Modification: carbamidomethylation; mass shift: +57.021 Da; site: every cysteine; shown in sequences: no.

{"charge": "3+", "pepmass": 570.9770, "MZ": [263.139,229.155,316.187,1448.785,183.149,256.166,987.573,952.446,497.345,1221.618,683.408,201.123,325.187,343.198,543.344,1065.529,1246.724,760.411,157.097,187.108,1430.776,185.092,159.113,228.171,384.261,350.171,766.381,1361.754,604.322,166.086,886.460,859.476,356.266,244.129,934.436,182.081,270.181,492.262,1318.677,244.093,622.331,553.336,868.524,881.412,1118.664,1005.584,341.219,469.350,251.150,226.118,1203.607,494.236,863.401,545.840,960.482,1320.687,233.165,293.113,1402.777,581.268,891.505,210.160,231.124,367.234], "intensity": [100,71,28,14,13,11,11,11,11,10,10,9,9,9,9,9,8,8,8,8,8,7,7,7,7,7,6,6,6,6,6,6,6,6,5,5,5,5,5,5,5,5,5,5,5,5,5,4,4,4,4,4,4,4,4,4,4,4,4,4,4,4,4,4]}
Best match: KVGVLADGKHIQDSPF (99%)
Modifications: none
Chemical formula: C77H123N21O23
Monoisotopic mass: 1709.9101 Da
Bonds covered: 11 of 15
Taxon: Caenorhabditis elegans
What each peak is: 263.14 [y_2], 1448.79 [b_14], 256.17 [internal VGV], 987.57 [b_10-H2O], 497.35 [b_5], 683.41 [b_7], 1246.72 [b_12], 1430.78 [b_14-H2O], 228.17 [b_2], 384.26 [b_4], 350.17 [y_3], 1361.75 [b_13], 166.09 [y_1], 356.27 [a_4], 270.18 [internal GVL], 244.09 [internal ADG], 868.52 [b_9], 1118.66 [b_11], 1005.58 [b_10], 341.22 [internal GVLA], 469.35 [a_5], 494.24 [internal HIQD], 210.16 [b_2-H2O], 367.23 [b_4-NH3]

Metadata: The sample was obtained from Caenorhabditis elegans. The sample: strain: syp-4::ha(ie29); gfp::cosa-1(meIs8); genotype: HA-tagged SYP-4, GFP-tagged COSA-1; material: meiotic nuclei from germline; time: young adult (48 hours after L1); medium: peptone-enriched nematode growth medium with E. coli OP50; treatment: bait: anti-HA antibody (SYP-4::HA); extract: anti-HA immunoprecipitation, in-gel digestion. The proteins had been digested by chymotrypsin.